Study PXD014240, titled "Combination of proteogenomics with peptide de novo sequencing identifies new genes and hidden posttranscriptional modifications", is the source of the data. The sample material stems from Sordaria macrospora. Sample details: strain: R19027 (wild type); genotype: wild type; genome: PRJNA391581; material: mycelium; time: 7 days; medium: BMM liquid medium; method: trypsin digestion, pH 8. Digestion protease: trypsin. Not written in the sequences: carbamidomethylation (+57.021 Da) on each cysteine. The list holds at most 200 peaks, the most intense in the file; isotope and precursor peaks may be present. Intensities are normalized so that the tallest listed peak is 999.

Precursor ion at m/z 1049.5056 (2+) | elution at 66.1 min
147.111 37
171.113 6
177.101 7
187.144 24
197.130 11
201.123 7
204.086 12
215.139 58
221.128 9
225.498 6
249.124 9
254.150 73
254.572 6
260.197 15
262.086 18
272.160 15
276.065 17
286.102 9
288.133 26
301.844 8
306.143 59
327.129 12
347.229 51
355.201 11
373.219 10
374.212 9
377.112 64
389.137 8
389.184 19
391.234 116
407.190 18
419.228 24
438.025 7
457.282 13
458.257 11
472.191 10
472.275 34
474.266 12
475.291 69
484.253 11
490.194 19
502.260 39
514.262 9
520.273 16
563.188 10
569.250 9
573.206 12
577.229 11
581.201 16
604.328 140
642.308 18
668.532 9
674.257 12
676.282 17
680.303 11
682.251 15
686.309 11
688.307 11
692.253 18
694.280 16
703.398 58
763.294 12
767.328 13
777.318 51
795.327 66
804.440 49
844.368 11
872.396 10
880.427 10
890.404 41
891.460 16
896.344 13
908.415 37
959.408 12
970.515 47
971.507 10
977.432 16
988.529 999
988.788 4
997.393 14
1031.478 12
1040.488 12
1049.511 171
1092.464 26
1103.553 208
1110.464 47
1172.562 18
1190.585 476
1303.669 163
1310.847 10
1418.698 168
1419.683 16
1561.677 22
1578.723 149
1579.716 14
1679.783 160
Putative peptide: LTGFTCDLSDPSTVEQSLK (confidence 99%)
Modifications: only the fixed ones; Elemental formula: C89H144N22O34S; Monoisotopic mass: 2096.9936 Da; Error: +1.5 ppm; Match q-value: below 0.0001; Protein: Uncharacterized protein (SMACR_03553, A0A8S9A2I8); Species: Sordaria macrospora; Residues whose order the peaks leave open: L1-T2
Assigned peaks: y1 at 147.111, y2 at 260.197, y3 at 347.229, y4 at 475.291, y5 at 604.328, y6 at 703.398, y7 at 804.440, y8 at 891.460, y9 at 988.529, y10 at 1103.553, y11 at 1190.585, y12 at 1303.669, y13 at 1418.698, y14 at 1578.723, y15 at 1679.783, b2 at 215.139, b3 at 272.160, b4 at 419.228, b5 at 520.273, b6 at 680.303, b7 at 795.327, b8 at 908.415, b10 at 1110.464, y4-18 at 457.282, y4-17 at 458.257, y9-18 at 970.515, y9-17 at 971.507, y11-18 at 1172.562, y14-17 at 1561.677, b2-18 at 197.130, b3-18 at 254.150, b5-18 at 502.260, b7-18 at 777.318, b8-18 at 890.404, b9-18 at 977.432, b10-18 at 1092.464, a2 at 187.144, a4 at 391.234, precursor-18(2+) at 1040.488, int LS at 201.123, int FT-28 at 221.128, int FT at 249.124, int TC at 262.086, int CD at 276.065, int TGF-18 at 288.133, int TGF at 306.143, int TCD at 377.112, int TGFT at 407.190, int TCDL at 490.194, int PSTVEQ at 642.308, y14 13C at 1579.716